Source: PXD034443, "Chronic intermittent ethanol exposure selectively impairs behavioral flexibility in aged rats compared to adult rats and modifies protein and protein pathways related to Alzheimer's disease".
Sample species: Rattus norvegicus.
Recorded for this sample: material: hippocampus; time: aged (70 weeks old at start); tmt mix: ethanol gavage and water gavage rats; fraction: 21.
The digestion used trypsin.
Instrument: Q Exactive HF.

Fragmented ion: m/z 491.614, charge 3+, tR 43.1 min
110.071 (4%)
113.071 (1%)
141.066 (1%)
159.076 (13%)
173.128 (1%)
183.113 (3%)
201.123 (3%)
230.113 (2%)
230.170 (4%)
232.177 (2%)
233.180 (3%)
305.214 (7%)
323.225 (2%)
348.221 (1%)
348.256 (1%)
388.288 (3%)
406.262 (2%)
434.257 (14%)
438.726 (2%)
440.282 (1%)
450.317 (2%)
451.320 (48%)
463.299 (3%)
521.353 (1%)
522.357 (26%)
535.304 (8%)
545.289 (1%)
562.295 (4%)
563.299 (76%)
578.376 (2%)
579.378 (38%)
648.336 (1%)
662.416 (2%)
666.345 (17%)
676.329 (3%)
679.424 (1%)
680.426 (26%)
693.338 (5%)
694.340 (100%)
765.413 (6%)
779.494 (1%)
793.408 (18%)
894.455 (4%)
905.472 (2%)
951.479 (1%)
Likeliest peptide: (tmtpro)-EEMVTGAK(tmtpro) - 0.99
Molecular formula: C51[13C]14H111N11[15N]4O20S
Monoisotopic mass: 1471.8202 Da
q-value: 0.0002
Source protein: E3 ubiquitin-protein ligase synoviolin (Syvn1, A6HZC0)
Position in protein: 323-330
Neutral mass: 1471.820 Da
Stretches of unproven order: none
Annotation:
141.07: internal-TG-H2O
159.08: internal-TG
173.13: internal-VT-CO
183.11: internal-VT-H2O
201.12: internal-VT
230.11: internal-TGA
305.21: intact tag
406.26: a1
434.26: b1
451.32: y1
522.36: y2
535.30: a2
545.29: b2-H2O
563.30: b2
579.38: y3
662.42: y4-H2O
666.35: a3
676.33: b3-H2O
680.43: y4
694.34: b3
765.41: a4
779.49: y5
793.41: b4
894.46: b5
951.48: b6